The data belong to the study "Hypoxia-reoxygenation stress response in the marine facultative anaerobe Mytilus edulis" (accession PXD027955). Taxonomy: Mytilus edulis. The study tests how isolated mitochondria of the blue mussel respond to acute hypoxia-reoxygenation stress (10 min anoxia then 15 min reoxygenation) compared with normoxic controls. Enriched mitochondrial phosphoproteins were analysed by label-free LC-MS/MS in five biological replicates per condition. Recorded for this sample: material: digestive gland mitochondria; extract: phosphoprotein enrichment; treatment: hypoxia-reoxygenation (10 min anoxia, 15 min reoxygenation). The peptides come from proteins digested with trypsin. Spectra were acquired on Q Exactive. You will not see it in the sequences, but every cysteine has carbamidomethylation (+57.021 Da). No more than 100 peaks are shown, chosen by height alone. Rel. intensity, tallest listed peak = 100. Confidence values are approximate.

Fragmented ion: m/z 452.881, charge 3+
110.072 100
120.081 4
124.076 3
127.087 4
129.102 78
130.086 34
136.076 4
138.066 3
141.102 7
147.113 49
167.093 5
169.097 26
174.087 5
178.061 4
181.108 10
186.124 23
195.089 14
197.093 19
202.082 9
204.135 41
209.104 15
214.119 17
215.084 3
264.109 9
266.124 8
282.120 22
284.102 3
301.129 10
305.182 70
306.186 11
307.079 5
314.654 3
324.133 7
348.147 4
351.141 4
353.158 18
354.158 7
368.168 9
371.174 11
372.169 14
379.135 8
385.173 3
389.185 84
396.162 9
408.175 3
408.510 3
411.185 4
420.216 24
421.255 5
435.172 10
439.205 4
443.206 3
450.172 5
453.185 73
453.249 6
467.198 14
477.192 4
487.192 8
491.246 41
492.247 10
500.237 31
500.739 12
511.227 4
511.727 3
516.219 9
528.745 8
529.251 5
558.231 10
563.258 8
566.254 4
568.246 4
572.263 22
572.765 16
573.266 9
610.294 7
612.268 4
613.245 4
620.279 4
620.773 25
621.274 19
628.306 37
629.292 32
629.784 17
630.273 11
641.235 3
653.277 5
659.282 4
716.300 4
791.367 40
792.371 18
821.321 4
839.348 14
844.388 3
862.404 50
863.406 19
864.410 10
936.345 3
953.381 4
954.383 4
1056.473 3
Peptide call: VNSGHAYHADTGK - firm
Chemical formula: C57H85N19O20
Theoretical neutral mass: 1355.6218 Da
Explained intensity: 70%
Backbone bonds with an ion: 11 of 12
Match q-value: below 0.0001
From protein: EP protein (Q6UQ16)
Protein positions: 134-146
Taxon: Mytilus edulis
Stretches of unproven order: A9-D10
Peaks accounted for: imm H (110.072) | y1-18 (129.102) | y3 (305.182) | y8 (862.404) | y1 (147.113) | y2 (204.135) | y5 (491.246) | y7 (791.367) | y6 (628.306) | y1-17 (130.086) | y12^2 (629.292) | y9^2 (500.237) | y12-17^2 (620.773) | a2 (186.124) | int(SGH) (282.120) | y11^2 (572.263) | y8 iso1 (863.406) | b2-17 (197.093) | y12-17^2 iso1 (621.274) | int(SGHA) (353.158) | y7 iso1 (792.371) | b2 (214.119) | y11^2 iso1 (572.765) | int(HA) (209.104) | int(GH) (195.089) | int(HAY) (372.169) | y9^2 iso1 (500.739) | y3 iso1 (306.186) | y8 iso2 (864.410) | y5 iso1 (492.247) | int(YH) (301.129) | int(HA-28) (181.108) | int(NS) (202.082) | int(SGH-18) (264.109) | int(NSGH) (396.162) | y11^2 iso2 (573.266) | int(YHAD) (487.192) | y11-18^2 (563.258) | int(GHA) (266.124) | y10^2 (528.745) | y6-18 (610.294) | int(SGHA) iso1 (354.158) | int(HAD) (324.133) | y10^2 iso1 (529.251) | int(GH-28) (167.093) | int(NS-28) (174.087) | imm Y (136.076) | b11-18^2 (568.246) | y12-18^2 (620.279) | y6^2 (314.654) | int(AYHA) (443.206) | y8-18 (844.388)